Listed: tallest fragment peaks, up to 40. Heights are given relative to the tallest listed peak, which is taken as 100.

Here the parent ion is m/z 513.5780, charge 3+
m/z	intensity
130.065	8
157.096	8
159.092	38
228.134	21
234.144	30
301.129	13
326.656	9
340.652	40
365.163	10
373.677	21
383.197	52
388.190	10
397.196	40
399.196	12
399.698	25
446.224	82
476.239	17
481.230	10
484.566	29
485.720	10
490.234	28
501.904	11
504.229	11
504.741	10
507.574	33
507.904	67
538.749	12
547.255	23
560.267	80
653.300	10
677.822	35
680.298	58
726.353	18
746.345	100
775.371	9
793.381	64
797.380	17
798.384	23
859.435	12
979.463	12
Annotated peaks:
157.096,a2
159.092,immonium W
234.144,y2
301.129,int. WN
340.652,b6++
365.163,y6-NH3++
373.677,y6++
388.190,b7-H2O++
397.196,b7++
446.224,y4
481.230,b8-H2O++
484.566,y12+++
490.234,b8++
507.574,p-H2O+++
507.904,p-NH3+++
547.255,b9++
560.267,y5
653.300,b11++
677.822,y11++
680.298,b6
726.353,y12++
746.345,y6
775.371,b7-H2O
793.381,b7
859.435,y7
979.463,b8
Best match: SPTHQEIWNPDSK [99%]
Modified residues: none
Molecular formula: C67H99N19O23
Calculated mass: 1537.7161 Da
Mass error: -2.6 ppm
Explained intensity: 79%
Bonds covered: 7 of 12
Residues the ladder does not order: T3-E6, P10-D11, S12-K13

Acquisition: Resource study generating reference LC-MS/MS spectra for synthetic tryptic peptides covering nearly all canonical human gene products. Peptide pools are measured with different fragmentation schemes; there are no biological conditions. Experimental condition: run type: standard. The peptide ions were fragmented by HCD. These are synthetic peptides, not a digest.